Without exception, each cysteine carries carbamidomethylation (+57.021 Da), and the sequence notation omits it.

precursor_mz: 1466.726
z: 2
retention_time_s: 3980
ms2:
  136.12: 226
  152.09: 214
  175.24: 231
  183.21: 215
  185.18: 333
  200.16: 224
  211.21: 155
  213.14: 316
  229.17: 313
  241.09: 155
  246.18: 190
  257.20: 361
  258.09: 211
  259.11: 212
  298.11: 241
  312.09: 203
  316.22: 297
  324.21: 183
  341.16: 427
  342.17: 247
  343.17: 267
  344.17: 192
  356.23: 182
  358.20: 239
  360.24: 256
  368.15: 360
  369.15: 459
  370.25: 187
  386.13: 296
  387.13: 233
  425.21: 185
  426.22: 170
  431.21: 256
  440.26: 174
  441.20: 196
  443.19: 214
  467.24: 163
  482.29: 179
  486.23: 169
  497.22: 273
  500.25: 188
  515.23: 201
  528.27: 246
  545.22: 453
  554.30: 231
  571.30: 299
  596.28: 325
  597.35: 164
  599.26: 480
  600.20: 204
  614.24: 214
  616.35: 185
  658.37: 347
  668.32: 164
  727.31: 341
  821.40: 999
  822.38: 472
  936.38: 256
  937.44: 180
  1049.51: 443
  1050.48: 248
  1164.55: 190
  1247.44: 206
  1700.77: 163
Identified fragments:
ion	m/z
y1	175.24
y2	246.18
y3	360.24
y4	431.21
y5	545.22
y6	658.37
y7	821.40
y8	936.38
y9	1049.51
y10	1164.55
b2	213.14
b5	528.27
b6	599.26
b7	727.31
y3-NH3	343.17
b3-H2O	324.21
a2	185.18
a4	443.19
a5	500.25
a6	571.30
imm Y	136.12
b6 iso1	600.20
y7 iso1	822.38
y8 iso1	937.44
y9 iso1	1050.48
Possible peptides:
1. LVEEGAQVSAGQPILEM[+15.9949]DLDYLNANAR, 99%
Elemental formula: C125H202N34O45S
Explained intensity: 47%
Bonds covered: 14 of 26
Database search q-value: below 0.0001
Protein: PTS system N-acetylglucosamine-specific EIICBA component (nagE, P09323)
Protein positions: 585-611
Taxon: Escherichia coli
Neutral mass: 2931.437 Da

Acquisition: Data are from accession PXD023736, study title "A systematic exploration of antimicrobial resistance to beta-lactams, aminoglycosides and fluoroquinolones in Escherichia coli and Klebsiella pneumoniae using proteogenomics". Species of origin: Escherichia coli. Experimental condition: material: cell pellet; medium: Mueller-Hinton II broth; time: overnight culture. Proteolysis: trypsin. Spectra from Orbitrap Fusion Lumos, fragmentation method HCD. MS2 resolution: low (0.5 m/z tolerance).